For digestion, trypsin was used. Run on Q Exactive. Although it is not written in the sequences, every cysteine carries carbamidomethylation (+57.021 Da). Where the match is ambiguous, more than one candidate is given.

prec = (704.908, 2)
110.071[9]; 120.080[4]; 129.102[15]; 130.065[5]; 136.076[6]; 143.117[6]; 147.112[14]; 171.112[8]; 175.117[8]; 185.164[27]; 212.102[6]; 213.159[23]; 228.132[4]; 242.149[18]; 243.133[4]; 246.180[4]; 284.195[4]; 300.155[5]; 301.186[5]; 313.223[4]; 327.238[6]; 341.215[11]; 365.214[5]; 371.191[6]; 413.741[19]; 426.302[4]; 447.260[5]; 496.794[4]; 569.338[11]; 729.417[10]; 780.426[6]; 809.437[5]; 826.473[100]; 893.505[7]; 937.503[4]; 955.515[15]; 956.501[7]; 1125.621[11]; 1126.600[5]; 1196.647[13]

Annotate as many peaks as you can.
175.117 y1; 729.417 y7; 365.214 y7 2+; 826.473 y8; 413.741 y8 2+; 955.515 y9; 1125.621 y11; 1196.647 y12; 213.159 b2; 284.195 b3; 341.215 b4; 809.437 y8-NH3; 937.503 y9-H2O; 185.164 a2; 313.223 a4; 143.117 internal GL-CO; 171.112 internal GL; 242.149 internal LAG; 243.133 internal LE; 300.155 internal GLE; 371.191 internal AGLE

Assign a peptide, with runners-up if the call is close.
1. VLAGLEPPTSGVIR (0.99)

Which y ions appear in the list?
y1, y7, y8, y9, y11 and y12.

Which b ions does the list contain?
b2, b3 and b4.